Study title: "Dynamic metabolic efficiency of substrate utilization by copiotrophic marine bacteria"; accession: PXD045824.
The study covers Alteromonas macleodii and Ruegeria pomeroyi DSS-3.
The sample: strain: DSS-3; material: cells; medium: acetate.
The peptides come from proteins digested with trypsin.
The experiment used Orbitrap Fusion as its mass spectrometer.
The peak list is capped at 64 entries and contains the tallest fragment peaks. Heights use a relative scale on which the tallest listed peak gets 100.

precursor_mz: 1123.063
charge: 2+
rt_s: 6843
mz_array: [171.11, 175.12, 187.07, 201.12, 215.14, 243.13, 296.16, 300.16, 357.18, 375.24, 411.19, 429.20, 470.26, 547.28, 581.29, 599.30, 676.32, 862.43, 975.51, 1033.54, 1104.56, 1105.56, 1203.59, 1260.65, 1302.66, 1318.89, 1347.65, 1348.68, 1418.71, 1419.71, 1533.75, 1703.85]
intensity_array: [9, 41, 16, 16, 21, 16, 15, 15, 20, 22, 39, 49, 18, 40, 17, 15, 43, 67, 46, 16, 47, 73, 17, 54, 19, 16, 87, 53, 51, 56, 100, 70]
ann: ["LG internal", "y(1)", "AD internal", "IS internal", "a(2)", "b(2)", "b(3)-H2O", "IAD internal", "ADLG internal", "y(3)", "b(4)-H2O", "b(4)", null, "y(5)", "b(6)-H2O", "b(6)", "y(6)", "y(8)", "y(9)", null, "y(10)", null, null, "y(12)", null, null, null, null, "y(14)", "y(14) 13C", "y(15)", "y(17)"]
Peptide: EIADLGLDASGVEISVEGDTVR
Certainty: confident
Formula: C94H157N25O38; Matched intensity: 75%; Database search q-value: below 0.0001; From protein: LysM/phospholipid-binding domain protein (SPO3004, Q5LP46); Protein positions: 30-51; Neutral mass: 2244.111 Da; Residues the ladder does not order: E1-I2, A3-D4, A9-S10, G11-V12, S15-V16, G18-D19, T20-V21